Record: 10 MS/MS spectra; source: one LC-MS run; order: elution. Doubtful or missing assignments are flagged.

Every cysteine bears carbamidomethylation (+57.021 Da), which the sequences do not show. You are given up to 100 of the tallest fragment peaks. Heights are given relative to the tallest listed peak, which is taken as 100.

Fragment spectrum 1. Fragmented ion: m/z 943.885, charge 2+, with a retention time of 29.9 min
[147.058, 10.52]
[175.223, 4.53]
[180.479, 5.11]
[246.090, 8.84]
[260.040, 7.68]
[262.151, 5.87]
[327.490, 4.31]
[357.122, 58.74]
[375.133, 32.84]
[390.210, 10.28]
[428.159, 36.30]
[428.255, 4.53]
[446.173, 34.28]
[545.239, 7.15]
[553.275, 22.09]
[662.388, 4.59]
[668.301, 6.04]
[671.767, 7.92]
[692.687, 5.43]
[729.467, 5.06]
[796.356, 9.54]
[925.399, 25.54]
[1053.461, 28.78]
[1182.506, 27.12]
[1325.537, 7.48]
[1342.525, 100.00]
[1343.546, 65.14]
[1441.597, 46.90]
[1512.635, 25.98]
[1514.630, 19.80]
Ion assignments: [(262.151, "y2"), (390.210, "y3"), (553.275, "y4"), (668.301, "y5"), (796.356, "y6"), (925.399, "y7"), (1053.461, "y8"), (1182.506, "y9"), (1342.525, "y10"), (671.767, "y10 2+"), (1441.597, "y11"), (1512.635, "y12"), (375.133, "b3"), (446.173, "b4"), (545.239, "b5"), (357.122, "b3-H2O"), (428.159, "b4-H2O")]
Best candidate: [Carbamyl]-EAMAVCEQEQDYQSR [0.30]; alternatively something unlisted [0.70]

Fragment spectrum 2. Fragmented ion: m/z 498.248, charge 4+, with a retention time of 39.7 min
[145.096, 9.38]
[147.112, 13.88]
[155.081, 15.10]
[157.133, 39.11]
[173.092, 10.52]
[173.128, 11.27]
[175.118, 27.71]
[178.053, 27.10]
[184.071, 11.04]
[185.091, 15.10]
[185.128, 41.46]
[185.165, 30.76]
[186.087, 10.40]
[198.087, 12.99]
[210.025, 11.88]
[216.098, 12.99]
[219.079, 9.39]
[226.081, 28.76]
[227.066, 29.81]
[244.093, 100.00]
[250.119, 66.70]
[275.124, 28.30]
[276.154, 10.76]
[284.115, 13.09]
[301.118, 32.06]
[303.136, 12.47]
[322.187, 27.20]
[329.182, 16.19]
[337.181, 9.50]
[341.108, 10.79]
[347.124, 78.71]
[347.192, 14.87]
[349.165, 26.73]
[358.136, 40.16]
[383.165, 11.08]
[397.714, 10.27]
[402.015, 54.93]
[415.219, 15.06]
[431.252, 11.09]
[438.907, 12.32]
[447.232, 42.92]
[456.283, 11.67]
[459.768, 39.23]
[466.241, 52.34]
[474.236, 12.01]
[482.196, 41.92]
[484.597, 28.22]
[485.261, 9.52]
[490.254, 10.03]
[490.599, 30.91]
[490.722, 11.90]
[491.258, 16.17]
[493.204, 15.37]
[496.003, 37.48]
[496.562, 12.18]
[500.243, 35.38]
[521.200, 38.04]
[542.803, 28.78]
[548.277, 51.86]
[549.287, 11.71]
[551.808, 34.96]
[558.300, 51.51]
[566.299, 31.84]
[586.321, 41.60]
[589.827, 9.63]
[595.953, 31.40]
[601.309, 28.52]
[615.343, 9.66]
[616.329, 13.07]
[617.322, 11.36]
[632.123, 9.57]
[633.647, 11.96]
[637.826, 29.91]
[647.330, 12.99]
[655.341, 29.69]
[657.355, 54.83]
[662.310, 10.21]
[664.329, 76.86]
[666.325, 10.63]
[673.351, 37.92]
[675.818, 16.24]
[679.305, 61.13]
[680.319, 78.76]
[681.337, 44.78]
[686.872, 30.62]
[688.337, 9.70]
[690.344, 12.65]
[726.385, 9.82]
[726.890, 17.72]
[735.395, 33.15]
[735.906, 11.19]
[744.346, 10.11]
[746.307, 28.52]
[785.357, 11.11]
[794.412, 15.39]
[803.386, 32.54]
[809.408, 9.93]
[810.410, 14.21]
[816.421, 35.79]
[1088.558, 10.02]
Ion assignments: [(147.112, "y1"), (276.154, "y2"), (347.192, "y3"), (673.351, "y6"), (337.181, "y6 2+"), (810.410, "y7"), (474.236, "y8 2+"), (566.299, "y10 2+"), (686.872, "y13 2+"), (735.395, "y14 2+"), (490.599, "y14 3+"), (244.093, "b2"), (358.136, "b3"), (521.200, "b4"), (746.307, "b7"), (329.182, "y3-H2O"), (655.341, "y6-H2O"), (726.385, "y14-H2O 2+"), (726.890, "y14-NH3 2+"), (226.081, "b2-H2O"), (227.066, "b2-NH3"), (341.108, "b3-NH3"), (216.098, "a2"), (493.204, "a4"), (322.187, "internal-AIH")]
Best candidate: DQNYPGAIAIHHP[Oxidation]NVAEK [0.25]; alternatively DQNYPGAIAIH[Oxidation]HPNVAEK [0.25]; alternatively DQNYPGAIAIHH[Oxidation]PNVAEK [0.10]; alternatively DQNYP[Oxidation]GAIAIHHPNVAEK [0.05]; alternatively something unlisted [0.35]

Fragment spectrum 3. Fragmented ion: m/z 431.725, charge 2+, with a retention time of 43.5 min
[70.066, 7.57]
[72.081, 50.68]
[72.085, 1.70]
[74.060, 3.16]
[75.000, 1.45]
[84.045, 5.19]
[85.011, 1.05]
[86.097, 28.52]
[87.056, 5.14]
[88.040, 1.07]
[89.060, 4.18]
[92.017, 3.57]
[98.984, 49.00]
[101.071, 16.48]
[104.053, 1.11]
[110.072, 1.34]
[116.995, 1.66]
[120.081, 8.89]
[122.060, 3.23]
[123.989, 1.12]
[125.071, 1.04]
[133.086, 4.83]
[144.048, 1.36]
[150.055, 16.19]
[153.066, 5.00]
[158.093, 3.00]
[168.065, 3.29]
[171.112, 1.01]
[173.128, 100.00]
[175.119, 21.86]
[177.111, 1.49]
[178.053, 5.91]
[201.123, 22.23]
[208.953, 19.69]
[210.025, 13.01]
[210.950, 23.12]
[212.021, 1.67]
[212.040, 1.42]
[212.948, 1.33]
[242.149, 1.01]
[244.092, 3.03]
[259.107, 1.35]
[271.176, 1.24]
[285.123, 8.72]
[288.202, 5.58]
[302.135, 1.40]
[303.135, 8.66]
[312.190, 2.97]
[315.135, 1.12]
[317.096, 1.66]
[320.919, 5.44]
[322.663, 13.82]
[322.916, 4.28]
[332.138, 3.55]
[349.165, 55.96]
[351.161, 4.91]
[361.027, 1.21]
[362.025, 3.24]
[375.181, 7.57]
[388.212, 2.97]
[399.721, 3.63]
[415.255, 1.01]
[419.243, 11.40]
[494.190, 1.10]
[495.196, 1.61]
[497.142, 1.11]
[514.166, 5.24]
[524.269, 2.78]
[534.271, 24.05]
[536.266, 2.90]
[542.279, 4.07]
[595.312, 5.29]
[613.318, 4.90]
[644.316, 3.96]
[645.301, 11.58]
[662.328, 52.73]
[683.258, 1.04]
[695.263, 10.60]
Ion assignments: [(175.119, "y1"), (288.202, "y2"), (419.243, "y3"), (534.271, "y4"), (662.328, "y5"), (388.212, "y6 2+"), (201.123, "b2"), (158.093, "y1-NH3"), (271.176, "y2-NH3"), (644.316, "y5-H2O"), (645.301, "y5-NH3"), (322.663, "y5-H2O 2+"), (173.128, "a2"), (242.149, "internal-LQ"), (244.092, "internal-QD"), (84.045, "Q-NH3 immonium"), (86.097, "L/I immonium"), (88.040, "D immonium"), (101.071, "Q immonium"), (104.053, "M immonium")]
Best candidate: SLQDMIR [0.99]
Calculated mass: 861.4378 Da; Bonds covered: 6 of 6; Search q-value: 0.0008; From protein: Glycogen phosphorylase (glgP, P73511); Stretches of unproven order: none

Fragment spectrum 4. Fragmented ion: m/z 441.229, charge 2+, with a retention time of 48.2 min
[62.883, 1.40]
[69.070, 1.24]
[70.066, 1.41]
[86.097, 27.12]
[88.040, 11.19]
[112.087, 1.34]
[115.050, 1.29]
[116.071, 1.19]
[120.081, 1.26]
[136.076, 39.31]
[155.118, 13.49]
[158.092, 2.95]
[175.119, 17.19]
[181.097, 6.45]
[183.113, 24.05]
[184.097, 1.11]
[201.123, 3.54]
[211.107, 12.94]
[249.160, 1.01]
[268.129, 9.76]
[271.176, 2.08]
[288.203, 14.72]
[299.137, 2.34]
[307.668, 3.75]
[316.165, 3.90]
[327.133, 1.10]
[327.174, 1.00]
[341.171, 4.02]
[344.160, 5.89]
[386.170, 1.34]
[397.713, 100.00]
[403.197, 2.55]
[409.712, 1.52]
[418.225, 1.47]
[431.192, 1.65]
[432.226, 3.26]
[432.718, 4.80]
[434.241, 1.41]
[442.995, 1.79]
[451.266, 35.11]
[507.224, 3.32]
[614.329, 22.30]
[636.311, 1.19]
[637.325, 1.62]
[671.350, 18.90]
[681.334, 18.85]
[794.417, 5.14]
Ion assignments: [(175.119, "y1"), (288.203, "y2"), (451.266, "y3"), (614.329, "y4"), (307.668, "y4 2+"), (671.350, "y5"), (211.107, "b2"), (268.129, "b3"), (431.192, "b4"), (158.092, "y1-NH3"), (271.176, "y2-NH3"), (434.241, "y3-NH3"), (183.113, "a2"), (403.197, "a4"), (432.226, "parent-H2O 2+"), (432.718, "parent-NH3 2+"), (299.137, "internal-YY-CO"), (327.133, "internal-YY"), (86.097, "L/I immonium"), (112.087, "R-NH3 immonium"), (136.076, "Y immonium")]
Best candidate: D[Dehydrated]IGYYLR [0.90]
Calculated mass: 880.4443 Da; Bonds covered: 5 of 6; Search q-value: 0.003; From protein: C-phycocyanin alpha subunit (cpcA, Q54715); Stretches of unproven order: D1-I2

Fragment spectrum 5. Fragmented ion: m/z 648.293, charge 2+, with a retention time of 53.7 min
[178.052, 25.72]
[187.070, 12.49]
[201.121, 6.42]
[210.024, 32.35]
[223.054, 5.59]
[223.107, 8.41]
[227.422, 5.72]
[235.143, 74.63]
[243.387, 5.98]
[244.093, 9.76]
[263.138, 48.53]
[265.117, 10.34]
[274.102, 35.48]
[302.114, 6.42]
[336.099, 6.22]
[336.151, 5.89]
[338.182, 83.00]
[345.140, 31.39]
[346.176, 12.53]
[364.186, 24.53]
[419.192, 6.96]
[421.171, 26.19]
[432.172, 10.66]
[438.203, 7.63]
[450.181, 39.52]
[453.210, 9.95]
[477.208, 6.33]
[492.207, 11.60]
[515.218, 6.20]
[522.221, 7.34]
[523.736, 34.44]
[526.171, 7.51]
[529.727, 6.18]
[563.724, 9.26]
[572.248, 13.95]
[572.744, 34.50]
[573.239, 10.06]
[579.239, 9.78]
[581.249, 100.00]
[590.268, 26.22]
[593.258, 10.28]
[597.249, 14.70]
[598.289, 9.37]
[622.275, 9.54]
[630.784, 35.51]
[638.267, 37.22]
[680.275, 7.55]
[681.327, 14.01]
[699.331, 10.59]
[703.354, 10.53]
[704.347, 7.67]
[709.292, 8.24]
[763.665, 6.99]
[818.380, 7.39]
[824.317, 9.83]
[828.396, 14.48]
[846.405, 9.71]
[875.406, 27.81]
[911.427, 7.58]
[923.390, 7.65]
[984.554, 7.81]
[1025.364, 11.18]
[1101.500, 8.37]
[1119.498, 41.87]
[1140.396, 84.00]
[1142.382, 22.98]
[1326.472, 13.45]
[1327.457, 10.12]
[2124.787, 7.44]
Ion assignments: [(450.181, "y5"), (597.249, "y6"), (263.138, "b2"), (364.186, "b3"), (598.289, "b5"), (699.331, "b6"), (846.405, "b7"), (1119.498, "b10"), (274.102, "y3-H2O"), (432.172, "y5-H2O"), (579.239, "y6-H2O"), (680.275, "y7-H2O"), (346.176, "b3-H2O"), (681.327, "b6-H2O"), (828.396, "b7-H2O"), (1101.500, "b10-H2O"), (235.143, "a2"), (244.093, "internal-GDA"), (345.140, "internal-TGDA"), (421.171, "internal-FTGD")]
Best candidate: YVTYATFTGDAS [0.99]
Calculated mass: 1294.5717 Da; Bonds covered: 6 of 11; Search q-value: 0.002; From protein: C-phycocyanin beta subunit (cpcB, Q54714); Stretches of unproven order: Y1-V2, Y4-A5, T8-D10, A11-S12

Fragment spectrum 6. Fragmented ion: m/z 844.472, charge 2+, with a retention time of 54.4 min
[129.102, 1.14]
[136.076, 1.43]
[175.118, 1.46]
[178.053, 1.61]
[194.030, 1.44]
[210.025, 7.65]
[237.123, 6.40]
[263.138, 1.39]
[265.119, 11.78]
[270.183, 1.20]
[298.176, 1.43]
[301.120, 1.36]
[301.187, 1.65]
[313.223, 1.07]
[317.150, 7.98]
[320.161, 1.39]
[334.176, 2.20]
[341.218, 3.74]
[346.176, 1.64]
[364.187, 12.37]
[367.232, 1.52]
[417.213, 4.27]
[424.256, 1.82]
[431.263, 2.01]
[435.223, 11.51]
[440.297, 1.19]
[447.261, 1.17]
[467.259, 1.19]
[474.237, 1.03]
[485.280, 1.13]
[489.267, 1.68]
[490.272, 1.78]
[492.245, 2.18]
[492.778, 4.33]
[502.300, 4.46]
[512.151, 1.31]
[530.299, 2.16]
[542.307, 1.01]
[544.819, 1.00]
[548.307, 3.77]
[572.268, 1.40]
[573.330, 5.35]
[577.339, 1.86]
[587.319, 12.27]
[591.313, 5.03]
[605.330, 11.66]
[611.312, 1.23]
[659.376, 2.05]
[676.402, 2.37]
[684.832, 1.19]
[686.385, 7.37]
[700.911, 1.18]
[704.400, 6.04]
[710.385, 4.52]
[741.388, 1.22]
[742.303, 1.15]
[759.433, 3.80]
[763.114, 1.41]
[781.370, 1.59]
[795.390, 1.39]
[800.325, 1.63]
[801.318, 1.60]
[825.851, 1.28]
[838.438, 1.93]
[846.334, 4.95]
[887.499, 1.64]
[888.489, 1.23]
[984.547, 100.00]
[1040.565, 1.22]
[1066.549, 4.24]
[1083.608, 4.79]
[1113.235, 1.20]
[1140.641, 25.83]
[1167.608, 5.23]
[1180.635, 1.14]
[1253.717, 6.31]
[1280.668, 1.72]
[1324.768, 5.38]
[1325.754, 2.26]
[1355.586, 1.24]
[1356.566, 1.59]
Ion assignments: [(431.263, "y4"), (502.300, "y5"), (573.330, "y6"), (759.433, "y8"), (887.499, "y10"), (984.547, "y11"), (492.778, "y11 2+"), (1083.608, "y12"), (542.307, "y12 2+"), (1140.641, "y13"), (1253.717, "y14"), (1324.768, "y15"), (265.119, "b2"), (364.187, "b3"), (435.223, "b4"), (548.307, "b5"), (605.330, "b6"), (704.400, "b7"), (129.102, "y1-H2O"), (485.280, "y5-NH3"), (346.176, "b3-H2O"), (417.213, "b4-H2O"), (530.299, "b5-H2O"), (587.319, "b6-H2O"), (686.385, "b7-H2O"), (237.123, "a2"), (577.339, "a6"), (676.402, "a7"), (263.138, "internal-YV"), (270.183, "internal-LGV"), (334.176, "internal-YVA"), (341.218, "internal-VALG"), (367.232, "internal-LGVP"), (447.261, "internal-YVAL"), (136.076, "Y immonium")]
Best candidate: TYVALGVPGASVAAGVQK [0.99]
Calculated mass: 1686.9305 Da; Bonds covered: 11 of 17; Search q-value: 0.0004; From protein: C-phycocyanin beta subunit (cpcB, Q54714); Stretches of unproven order: T1-Y2, G9-A10, S11-V12, G15-K18

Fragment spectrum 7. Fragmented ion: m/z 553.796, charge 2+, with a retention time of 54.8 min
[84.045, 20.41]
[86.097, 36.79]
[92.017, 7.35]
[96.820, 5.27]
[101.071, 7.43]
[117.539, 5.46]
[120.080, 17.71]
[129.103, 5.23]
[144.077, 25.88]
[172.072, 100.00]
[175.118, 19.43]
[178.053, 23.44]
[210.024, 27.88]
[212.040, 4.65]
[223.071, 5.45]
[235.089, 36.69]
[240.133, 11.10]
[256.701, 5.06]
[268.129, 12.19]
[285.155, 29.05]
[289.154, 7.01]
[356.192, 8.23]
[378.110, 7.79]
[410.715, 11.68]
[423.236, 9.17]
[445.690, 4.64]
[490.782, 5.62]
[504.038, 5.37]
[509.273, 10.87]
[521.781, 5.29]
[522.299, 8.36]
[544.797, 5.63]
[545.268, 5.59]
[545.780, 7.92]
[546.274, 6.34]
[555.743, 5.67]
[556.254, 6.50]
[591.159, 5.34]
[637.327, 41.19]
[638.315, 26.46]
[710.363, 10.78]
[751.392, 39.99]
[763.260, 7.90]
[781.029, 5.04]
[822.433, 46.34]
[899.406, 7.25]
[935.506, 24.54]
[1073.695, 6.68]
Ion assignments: [(509.273, "y4"), (638.315, "y5"), (751.392, "y6"), (822.433, "y7"), (935.506, "y8"), (172.072, "b1"), (285.155, "b2"), (356.192, "b3"), (129.103, "y1-H2O"), (268.129, "b2-NH3"), (144.077, "a1"), (84.045, "E-H2O immonium"), (86.097, "L/I immonium"), (101.071, "Q immonium"), (120.080, "F immonium")]
Best candidate: [Carbamyl]-QIALESQFK [0.85]; alternatively something unlisted [0.15]
Calculated mass: 1105.5768 Da; Bonds covered: 5 of 8; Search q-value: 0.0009; From protein: Photosystem I-associated linker protein CpcL (cpcL, P74625); Stretches of unproven order: S6-K9

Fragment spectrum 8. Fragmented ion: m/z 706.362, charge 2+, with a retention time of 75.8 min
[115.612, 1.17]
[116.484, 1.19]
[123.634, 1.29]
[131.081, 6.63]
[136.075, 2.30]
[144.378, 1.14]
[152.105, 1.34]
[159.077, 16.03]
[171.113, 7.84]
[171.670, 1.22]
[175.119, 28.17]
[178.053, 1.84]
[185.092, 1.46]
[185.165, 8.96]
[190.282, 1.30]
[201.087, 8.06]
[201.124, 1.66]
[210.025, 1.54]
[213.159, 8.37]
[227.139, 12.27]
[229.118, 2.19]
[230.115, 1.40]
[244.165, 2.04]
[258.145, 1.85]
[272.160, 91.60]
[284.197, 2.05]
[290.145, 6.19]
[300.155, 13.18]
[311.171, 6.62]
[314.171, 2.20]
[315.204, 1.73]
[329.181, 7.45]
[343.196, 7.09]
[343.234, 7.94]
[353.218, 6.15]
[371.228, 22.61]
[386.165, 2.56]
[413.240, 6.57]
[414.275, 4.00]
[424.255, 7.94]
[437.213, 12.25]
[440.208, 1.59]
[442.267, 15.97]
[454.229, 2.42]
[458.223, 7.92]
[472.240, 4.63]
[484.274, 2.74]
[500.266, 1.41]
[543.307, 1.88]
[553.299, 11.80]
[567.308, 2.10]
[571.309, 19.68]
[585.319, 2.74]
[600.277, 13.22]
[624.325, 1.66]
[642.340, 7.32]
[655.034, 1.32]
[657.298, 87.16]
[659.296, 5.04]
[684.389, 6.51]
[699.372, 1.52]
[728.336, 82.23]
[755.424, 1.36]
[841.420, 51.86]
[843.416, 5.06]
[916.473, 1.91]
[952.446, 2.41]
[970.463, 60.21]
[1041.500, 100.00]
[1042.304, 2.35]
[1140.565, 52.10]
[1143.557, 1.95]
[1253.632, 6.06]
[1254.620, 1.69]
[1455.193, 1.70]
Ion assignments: [(175.119, "y1"), (290.145, "y2"), (437.213, "y3"), (600.277, "y4"), (657.298, "y5"), (728.336, "y6"), (841.420, "y7"), (970.463, "y8"), (1041.500, "y9"), (1140.565, "y10"), (159.077, "b2"), (272.160, "b3"), (371.228, "b4"), (442.267, "b5"), (571.309, "b6"), (684.389, "b7"), (755.424, "b8"), (952.446, "y8-H2O"), (353.218, "b4-H2O"), (424.255, "b5-H2O"), (553.299, "b6-H2O"), (131.081, "a2"), (244.165, "a3"), (343.234, "a4"), (171.113, "internal-VA"), (185.165, "internal-IV-CO"), (201.087, "internal-AE"), (213.159, "internal-IV"), (284.197, "internal-AIV"), (300.155, "internal-VAE"), (314.171, "internal-AEI"), (413.240, "internal-IVAE"), (136.075, "Y immonium")]
Best candidate: SAIVAEIAGYFDR [0.99]
Calculated mass: 1410.7143 Da; Bonds covered: 11 of 12; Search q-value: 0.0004; From protein: C-phycocyanin beta subunit (cpcB, Q54714); Stretches of unproven order: S1-A2

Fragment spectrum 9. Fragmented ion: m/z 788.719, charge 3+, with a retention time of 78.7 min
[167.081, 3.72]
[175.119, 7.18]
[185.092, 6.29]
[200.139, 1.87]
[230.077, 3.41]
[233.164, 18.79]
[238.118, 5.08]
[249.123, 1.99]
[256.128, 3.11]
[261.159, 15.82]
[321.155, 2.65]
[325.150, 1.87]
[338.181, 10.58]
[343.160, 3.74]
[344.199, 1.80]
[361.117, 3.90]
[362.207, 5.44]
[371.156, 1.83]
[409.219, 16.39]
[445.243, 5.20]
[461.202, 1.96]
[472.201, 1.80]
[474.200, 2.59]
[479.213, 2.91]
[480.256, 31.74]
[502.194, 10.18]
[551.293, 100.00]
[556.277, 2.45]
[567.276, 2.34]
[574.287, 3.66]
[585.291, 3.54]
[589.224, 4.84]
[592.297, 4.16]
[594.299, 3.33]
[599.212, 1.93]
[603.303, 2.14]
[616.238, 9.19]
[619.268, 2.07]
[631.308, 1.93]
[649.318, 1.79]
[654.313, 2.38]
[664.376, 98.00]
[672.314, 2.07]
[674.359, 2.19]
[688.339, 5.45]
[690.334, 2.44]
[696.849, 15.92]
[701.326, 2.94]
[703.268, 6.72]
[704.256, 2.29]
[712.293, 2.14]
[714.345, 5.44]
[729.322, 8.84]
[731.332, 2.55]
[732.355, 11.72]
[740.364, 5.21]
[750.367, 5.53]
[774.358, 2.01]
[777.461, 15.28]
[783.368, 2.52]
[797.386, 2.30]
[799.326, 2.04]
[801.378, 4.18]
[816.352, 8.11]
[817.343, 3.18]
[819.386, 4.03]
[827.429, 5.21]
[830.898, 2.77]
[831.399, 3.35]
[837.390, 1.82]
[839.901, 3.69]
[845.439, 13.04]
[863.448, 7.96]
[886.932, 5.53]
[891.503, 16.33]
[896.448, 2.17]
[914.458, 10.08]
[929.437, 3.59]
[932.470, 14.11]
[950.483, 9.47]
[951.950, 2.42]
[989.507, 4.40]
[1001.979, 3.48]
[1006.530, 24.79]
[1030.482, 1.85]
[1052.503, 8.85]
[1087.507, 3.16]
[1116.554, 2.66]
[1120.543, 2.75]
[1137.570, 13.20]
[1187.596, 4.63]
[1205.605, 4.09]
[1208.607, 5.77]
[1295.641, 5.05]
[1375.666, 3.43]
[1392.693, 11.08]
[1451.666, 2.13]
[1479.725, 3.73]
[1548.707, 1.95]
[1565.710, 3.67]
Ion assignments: none made
Best candidate: none found

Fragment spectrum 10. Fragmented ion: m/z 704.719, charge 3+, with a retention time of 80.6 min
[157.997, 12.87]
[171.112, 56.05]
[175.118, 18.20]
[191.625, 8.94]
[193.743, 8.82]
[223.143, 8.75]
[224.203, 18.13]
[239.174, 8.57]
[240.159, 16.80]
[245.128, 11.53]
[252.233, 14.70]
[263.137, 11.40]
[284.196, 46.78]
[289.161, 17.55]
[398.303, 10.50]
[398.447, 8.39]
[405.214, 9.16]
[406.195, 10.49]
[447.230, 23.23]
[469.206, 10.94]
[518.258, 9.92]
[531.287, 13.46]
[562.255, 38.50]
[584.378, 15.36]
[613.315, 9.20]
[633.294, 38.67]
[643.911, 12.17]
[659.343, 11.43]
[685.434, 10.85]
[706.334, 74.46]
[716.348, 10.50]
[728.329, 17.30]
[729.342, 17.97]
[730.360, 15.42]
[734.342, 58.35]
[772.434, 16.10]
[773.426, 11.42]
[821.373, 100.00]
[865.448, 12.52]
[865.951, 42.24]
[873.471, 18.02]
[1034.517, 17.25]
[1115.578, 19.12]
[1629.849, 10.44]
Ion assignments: [(175.118, "y1"), (289.161, "y2"), (531.287, "y4"), (659.343, "y5"), (772.434, "y6"), (873.471, "y7"), (1115.578, "y9"), (865.448, "y14 2+"), (171.112, "b2"), (284.196, "b3"), (518.258, "internal-FEQL")]
Best candidate: AVIVPFEQLNQTLQQ[Deamidated]INR [0.90]; alternatively AVIVPFEQLNQTLQQIN[Deamidated]R [0.05]
Calculated mass: 2111.1375 Da; Bonds covered: 10 of 17; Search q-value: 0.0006; From protein: Phycobilisome 32.1 kDa linker polypeptide, phycocyanin-associated, rod 1 (cpcC1, P73203); Stretches of unproven order: A1-V2, P5-L9, N10-Q11, Q15-I16

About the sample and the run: The sample comes from Synechocystis sp. PCC 6803 substr. GT-S. Recorded for this sample: treatment: BS3 chemical cross-linking. Cleaved with trypsin. The peptides were measured on Q Exactive HF.